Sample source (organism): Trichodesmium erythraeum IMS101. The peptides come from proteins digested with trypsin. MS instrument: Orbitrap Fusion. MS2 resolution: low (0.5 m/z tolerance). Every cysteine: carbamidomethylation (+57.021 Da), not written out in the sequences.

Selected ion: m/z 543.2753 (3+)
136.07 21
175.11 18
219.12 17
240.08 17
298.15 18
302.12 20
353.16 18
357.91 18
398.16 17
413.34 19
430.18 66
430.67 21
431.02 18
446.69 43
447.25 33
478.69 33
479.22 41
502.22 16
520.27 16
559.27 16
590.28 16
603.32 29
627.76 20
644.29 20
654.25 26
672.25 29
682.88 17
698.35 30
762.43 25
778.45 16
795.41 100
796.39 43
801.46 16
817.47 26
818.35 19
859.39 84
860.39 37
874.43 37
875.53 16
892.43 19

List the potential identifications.
EKGDELPPGANM[Oxidation]VVR - 0.99

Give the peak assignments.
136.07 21 unknown
175.11 18 y1
219.12 17 unknown
240.08 17 b2-H2O
298.15 18 b3-NH3
302.12 20 unknown
353.16 18 y6++
357.91 18 unknown
398.16 17 unknown
413.34 19 unknown
430.18 66 unknown
430.67 21 y8++
431.02 18 unknown
446.69 43 unknown
447.25 33 unknown
478.69 33 unknown
479.22 41 y9++
502.22 16 y4-H2O
520.27 16 y4
559.27 16 b5
590.28 16 unknown
603.32 29 unknown
627.76 20 unknown
644.29 20 a6
654.25 26 b6-H2O
672.25 29 b6
682.88 17 unknown
698.35 30 unknown
762.43 25 y7
778.45 16 unknown
795.41 100 unknown
796.39 43 unknown
801.46 16 unknown
817.47 26 unknown
818.35 19 unknown
859.39 84 y8
860.39 37 y8 isotope
874.43 37 unknown
875.53 16 unknown
892.43 19 unknown

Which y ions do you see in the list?
y1, y4, y6, y7, y8 and y9.

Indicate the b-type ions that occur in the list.
b5 and b6.

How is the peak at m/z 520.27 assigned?
At m/z 520.27: y4, corresponding to the last 4 residues (MVVR), charge 1+.